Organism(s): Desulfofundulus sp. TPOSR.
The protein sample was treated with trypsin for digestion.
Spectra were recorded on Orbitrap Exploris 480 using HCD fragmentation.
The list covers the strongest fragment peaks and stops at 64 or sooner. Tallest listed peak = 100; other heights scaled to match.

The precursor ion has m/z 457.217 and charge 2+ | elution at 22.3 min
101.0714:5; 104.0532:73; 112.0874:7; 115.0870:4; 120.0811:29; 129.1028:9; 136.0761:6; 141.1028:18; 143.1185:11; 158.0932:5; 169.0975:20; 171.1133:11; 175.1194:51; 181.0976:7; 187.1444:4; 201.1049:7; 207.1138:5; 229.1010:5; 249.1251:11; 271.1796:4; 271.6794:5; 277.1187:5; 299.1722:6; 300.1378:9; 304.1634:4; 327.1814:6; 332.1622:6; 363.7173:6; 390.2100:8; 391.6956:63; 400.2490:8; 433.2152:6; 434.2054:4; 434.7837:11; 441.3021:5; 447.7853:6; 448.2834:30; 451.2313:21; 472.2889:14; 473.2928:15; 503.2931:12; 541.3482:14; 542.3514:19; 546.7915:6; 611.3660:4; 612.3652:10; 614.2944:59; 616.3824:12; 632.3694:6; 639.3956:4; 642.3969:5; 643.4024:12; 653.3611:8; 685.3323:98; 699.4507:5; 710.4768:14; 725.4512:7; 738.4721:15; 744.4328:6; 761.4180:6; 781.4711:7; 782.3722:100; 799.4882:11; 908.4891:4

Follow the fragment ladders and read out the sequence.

The precursor sits at m/z 457.217 with charge 2+, so the neutral mass is 912.419 Da.

Here is the y series, read from the C-terminus and starting from water plus a proton (19.018):
y1 175.1194: +156.1016 = R
y2 304.1634: +129.0440 = E
y3 451.2313: +147.0679 = F
y4 614.2944: +163.0631 = Y
y5 685.3323: +71.0379 = A
MH+ - last y ion: 228.09 = a gap that could be D + L/I, or E + V, or M + P, or N + N

Start at 1.007 (a proton) and follow the b series from the N-terminus:
b2 229.1010: +228.0937 = a gap that could be D + L/I, or E + V, or M + P, or N + N
b3 300.1378: +71.0368 = A

Result: [228.0937]AYFER, incomplete where a mass is shown.

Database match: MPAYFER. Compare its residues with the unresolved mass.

The gap of 228.0937 is MP, calculated 228.093.
The peptide's calculated mass is 912.416 Da.

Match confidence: 99%
Peak identities: M immonium = 104.0532; R-NH3 immonium = 112.0874; F immonium = 120.0811; Y immonium = 136.0761; internal PA-CO = 141.1028; y1-NH3 = 158.0932; internal PA = 169.0975; y1 = 175.1194; a2 = 201.1049; b2 = 229.1010; internal FE-CO = 249.1251; internal FE = 277.1187; b3 = 300.1378; y2 = 304.1634; internal PAY = 332.1622; y6++ = 391.6956; y3-NH3 = 434.2054; y3 = 451.2313; y4 = 614.2944; y5 = 685.3323